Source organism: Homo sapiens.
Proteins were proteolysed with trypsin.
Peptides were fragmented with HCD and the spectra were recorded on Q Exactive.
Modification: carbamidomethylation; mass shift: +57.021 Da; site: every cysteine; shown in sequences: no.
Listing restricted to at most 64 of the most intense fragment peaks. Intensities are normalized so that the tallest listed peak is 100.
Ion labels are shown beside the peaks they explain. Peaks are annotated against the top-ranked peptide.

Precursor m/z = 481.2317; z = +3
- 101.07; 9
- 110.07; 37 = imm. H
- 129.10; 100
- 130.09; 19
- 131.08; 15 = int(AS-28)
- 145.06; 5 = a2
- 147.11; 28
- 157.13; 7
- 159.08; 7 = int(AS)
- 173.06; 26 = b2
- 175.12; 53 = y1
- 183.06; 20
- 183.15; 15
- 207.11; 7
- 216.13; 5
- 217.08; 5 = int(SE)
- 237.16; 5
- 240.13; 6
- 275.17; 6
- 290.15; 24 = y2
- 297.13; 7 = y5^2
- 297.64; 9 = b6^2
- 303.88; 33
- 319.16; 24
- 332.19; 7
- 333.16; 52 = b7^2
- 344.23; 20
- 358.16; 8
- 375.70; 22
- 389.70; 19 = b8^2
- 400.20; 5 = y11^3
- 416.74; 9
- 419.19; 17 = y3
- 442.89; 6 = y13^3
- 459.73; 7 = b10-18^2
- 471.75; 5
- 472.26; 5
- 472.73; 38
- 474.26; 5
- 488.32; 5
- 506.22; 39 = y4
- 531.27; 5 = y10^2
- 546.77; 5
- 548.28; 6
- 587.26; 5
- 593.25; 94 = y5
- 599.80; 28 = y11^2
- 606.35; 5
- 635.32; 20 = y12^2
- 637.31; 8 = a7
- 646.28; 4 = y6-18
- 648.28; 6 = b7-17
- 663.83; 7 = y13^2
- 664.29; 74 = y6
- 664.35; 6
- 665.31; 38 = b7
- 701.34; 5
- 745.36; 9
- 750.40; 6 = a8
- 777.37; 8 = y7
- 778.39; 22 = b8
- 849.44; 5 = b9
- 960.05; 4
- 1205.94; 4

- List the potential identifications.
  1. DGAHRGALASSEDR | near certain